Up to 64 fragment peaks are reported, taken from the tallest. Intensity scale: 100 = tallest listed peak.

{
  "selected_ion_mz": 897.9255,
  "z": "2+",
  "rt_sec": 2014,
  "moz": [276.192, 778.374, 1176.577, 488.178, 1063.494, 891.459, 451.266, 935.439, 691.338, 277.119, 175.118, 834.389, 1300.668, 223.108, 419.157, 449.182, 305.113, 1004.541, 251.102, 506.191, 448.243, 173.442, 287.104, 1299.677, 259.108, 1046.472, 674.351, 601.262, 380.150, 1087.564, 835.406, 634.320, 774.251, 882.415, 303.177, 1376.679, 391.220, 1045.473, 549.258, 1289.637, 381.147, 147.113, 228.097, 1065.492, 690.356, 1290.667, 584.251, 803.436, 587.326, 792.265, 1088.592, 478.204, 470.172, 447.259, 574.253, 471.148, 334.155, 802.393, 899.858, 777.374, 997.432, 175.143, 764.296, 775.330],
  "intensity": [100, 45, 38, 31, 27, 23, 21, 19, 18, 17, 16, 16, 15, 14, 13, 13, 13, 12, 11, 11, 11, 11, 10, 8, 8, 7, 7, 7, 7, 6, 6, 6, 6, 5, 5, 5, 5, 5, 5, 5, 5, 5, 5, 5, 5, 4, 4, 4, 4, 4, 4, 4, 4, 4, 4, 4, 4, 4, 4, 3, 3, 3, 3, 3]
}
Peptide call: (ac)-DFNSIIQTC(cam)SGNIQR (0.80)
Neutral mass: 1793.836 Da
Assignments:
y1	175.118
y2	303.177
y5	587.326
y6	674.351
y7	834.389
y8	935.439
y9	1063.494
y10	1176.577
y12	1376.679
b2	305.113
b3	419.157
b4	506.191
y9-H2O	1045.473
y9-NH3	1046.472
b2-H2O	287.104
b4-H2O	488.178
b5-H2O	601.262
a2	277.119

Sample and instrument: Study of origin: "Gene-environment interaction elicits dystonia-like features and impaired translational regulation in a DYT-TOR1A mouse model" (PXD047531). The sample was obtained from Mus musculus. Tissue lysed in RIPA buffer, acetone precipitated, reduced and alkylated, separated by SDS-PAGE, each lane cut into 15 slices and digested in-gel with trypsin; nanoLC-MS/MS on Orbitrap Fusion, 30 min C18 gradient, HCD, data-dependent label-free acquisition. Digestion was done with trypsin. Acquired on Orbitrap Fusion with HCD.